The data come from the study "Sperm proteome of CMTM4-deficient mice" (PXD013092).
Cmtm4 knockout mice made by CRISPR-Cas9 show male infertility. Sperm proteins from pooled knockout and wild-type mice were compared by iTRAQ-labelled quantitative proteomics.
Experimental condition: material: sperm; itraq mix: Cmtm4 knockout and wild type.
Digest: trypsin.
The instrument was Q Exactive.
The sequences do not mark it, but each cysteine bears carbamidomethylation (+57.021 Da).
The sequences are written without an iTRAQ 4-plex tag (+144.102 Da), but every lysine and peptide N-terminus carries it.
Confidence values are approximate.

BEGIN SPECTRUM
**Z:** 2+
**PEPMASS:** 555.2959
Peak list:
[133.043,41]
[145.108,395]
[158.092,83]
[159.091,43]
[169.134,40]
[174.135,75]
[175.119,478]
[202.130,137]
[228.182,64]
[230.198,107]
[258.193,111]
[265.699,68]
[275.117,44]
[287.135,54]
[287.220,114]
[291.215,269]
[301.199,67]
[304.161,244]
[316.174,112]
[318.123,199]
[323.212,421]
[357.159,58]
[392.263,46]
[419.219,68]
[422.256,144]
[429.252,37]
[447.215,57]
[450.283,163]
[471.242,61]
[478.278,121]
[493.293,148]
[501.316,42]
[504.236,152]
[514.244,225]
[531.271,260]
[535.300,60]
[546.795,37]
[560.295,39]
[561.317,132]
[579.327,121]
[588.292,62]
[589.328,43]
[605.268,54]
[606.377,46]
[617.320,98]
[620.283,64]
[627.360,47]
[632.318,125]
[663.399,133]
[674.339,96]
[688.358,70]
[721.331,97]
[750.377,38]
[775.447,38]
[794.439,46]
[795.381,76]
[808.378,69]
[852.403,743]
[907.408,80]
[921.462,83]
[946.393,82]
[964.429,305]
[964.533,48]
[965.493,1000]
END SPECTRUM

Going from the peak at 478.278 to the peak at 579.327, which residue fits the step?
With a residue mass of 101.048, threonine (T) matches the gap of 101.049.

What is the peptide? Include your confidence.
LGYTPVCR
Confidence in the match: 0.99

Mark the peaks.
133.043 immonium C(cam), 145.108 cleaved tag, 158.092 y1-NH3+, 175.119 y1+, 230.198 a1+, 258.193 b1+, 287.220 a2+, 318.123 y2-NH3+, 357.159 internal-PVC, 450.283 a3+, 478.278 b3+, 514.244 y4-NH3+, 531.271 y4+, 561.317 b4-H2O+, 579.327 b4+, 632.318 y5+, 775.447 b6+, 795.381 y6+, 852.403 y7+

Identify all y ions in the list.
y1, y4, y5, y6 and y7.